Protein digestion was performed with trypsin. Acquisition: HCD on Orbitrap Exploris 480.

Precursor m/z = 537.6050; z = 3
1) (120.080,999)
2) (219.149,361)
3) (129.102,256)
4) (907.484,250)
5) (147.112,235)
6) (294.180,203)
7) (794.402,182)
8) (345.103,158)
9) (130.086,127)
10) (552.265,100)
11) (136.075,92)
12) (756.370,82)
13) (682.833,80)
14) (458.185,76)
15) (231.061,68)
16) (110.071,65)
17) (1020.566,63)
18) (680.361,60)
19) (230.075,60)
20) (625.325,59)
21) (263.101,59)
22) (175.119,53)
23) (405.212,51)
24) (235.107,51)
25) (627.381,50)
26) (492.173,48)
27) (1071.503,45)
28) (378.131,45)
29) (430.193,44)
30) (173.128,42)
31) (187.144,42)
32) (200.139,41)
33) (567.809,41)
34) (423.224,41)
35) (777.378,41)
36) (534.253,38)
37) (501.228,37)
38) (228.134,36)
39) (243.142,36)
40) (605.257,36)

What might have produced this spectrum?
{"VFDDNLLNKEEFK": "99%"}

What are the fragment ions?
120.080  immonium F
219.149  a2
129.102  y1-18
907.484  y7
147.112  y1
294.180  y2
794.402  y6
345.103  DDN internal
130.086  y1-17
552.265  y4
756.370  y12(2+)
682.833  y11(2+)
458.185  DDNL internal
231.061  DD internal
1020.566  y8
680.361  y5
230.075  DN internal
625.325  y10(2+)
263.101  FD internal
405.212  y3-18
235.107  FD-28 internal
492.173  FDDN internal
378.131  FDD internal
200.139  NL-28 internal
567.809  y9(2+)
423.224  y3
777.378  y6-17
534.253  y4-18
501.228  NKEE internal
228.134  NL internal
243.142  NK internal

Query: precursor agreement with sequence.
Calculated m/z 537.6069 implies an error of -3.5 ppm.

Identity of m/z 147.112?
That peak, m/z 147.112, is y1: the last residue (K), charge 1+.

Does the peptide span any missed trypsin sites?
Cleavage did not occur after K9; the total is 1.

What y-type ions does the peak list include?
y1, y2, y3, y4, y5, y6, y7, y8, y9, y10, y11 and y12.